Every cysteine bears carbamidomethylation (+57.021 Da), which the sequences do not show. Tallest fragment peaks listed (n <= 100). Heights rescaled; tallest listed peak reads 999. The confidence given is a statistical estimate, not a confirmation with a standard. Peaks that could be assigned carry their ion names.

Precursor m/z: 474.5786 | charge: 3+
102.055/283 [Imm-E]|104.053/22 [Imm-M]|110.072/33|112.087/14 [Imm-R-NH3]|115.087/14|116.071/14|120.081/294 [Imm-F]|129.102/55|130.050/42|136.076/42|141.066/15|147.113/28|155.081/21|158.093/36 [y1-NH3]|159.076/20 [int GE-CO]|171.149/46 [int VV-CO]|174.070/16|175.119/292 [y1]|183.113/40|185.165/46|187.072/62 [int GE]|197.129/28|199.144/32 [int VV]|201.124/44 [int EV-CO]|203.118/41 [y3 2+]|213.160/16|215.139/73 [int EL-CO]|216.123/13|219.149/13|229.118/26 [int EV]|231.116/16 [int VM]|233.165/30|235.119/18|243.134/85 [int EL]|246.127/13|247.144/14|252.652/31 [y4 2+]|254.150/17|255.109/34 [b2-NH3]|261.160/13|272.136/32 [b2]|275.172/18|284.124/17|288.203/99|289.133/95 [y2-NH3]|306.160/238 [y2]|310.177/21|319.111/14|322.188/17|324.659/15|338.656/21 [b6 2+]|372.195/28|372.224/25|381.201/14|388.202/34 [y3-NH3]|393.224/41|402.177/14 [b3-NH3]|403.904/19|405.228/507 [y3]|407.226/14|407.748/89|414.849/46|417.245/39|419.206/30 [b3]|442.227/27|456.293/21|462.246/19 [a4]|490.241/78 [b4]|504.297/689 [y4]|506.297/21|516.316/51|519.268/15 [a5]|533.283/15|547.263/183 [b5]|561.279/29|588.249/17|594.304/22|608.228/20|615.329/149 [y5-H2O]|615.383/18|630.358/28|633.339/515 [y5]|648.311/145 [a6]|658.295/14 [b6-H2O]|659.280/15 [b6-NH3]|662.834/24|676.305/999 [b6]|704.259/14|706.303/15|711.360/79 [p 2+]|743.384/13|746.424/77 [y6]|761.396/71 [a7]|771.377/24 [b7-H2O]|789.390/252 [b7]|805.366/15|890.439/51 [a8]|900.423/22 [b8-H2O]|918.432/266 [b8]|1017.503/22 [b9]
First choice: DRFAGELEVVMR
Posterior probability: 0.99
Close rivals: none in contention
Mods: none; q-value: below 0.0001; Stretches of unproven order: D1-R2

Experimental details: Sampled organism(s): Cupriavidus necator H16. Conditions of this sample: strain: H16 (DSM 428); genome: GCA_000009285.2; material: whole cells; setting: chemostat steady state; medium: minimal medium, ammonium limitation (fructose carbon source); dilution rate: 0.25 per hour. Proteins were cut into peptides with trypsin. Instrument: Q Exactive HF (fragmentation by HCD).